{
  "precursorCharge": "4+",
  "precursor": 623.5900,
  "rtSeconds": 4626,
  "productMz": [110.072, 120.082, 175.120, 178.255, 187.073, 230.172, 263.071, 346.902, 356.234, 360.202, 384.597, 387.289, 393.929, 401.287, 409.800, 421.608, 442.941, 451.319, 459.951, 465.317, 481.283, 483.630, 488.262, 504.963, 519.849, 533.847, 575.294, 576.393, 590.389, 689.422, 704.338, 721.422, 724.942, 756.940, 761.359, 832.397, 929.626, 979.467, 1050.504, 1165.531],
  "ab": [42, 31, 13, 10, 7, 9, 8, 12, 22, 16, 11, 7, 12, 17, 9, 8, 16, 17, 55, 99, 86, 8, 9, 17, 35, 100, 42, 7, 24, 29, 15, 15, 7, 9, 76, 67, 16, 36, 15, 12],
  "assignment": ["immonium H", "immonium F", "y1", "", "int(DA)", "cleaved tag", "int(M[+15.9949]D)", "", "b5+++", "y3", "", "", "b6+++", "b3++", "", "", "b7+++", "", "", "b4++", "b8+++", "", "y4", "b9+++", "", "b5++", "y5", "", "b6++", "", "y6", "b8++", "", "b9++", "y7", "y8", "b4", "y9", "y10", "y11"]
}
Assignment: [+229.1629]-K[+229.1629]TLQHLM[+15.9949]DAFAGESQANR [high, 99%]
Theoretical neutral mass: 2490.3055 Da | Intensity explained: 79% | Cleavages seen: 14 of 17 | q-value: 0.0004 | From protein: Rubrerythrin (Dhaf_2295, B8FT92) | Residues: 5-22 | Observed mass: 2490.331 Da | Residues the ladder does not order: K1-L3, A16-N17

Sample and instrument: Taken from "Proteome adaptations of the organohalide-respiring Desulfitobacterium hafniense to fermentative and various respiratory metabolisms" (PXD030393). The specimen is from Desulfitobacterium hafniense DCB-2. Sample conditions: strain: DCB-2; material: cells; extract: OFF-Gel peptide fraction; fraction: 09. Digest: trypsin. Measured on Orbitrap Fusion Lumos (HCD).